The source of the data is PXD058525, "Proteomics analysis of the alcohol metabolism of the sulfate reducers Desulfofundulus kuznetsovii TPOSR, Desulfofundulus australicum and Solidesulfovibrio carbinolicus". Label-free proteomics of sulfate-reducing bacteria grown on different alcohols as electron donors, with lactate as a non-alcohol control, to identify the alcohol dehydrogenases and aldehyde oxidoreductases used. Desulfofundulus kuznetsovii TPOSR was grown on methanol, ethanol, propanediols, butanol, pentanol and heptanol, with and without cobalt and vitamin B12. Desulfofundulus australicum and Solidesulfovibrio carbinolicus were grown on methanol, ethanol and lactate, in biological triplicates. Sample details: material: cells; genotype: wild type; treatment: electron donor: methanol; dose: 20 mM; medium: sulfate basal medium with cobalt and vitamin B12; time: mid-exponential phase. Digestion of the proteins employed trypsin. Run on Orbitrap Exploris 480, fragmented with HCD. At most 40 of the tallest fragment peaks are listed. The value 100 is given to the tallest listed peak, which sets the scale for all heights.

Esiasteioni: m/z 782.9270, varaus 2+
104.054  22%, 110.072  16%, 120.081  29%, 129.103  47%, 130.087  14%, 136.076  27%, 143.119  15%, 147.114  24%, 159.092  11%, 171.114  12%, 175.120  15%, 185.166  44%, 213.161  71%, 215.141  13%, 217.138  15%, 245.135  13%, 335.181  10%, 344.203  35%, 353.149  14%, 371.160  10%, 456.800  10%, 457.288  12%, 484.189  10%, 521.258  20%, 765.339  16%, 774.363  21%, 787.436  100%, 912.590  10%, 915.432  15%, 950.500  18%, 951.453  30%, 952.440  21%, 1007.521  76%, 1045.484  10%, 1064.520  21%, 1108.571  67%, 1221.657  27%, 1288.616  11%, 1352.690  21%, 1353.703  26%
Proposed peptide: VIMLTGYPTLETAR 99%
PTMs: none
Theoretical neutral mass: 1563.8331 Da
Matched intensity: 60%
Backbone bonds with an ion: 7 of 13
Source protein: Response regulator (C3Y92_03295, A0A4P6HYB8)
Residues whose order the peaks leave open: V1-I2, P8-A13
Ions assigned:
787.436  y7
1007.521  y9
213.161  b2
1108.571  y10
185.166  a2
344.203  b3
1221.657  y11
136.076  Y immonium
1353.703  y12 iso1
104.054  M immonium
1352.690  y12
950.500  y8
217.138  IM-CO internal
175.120  y1
245.135  IM internal
215.141  LT internal
457.288  b4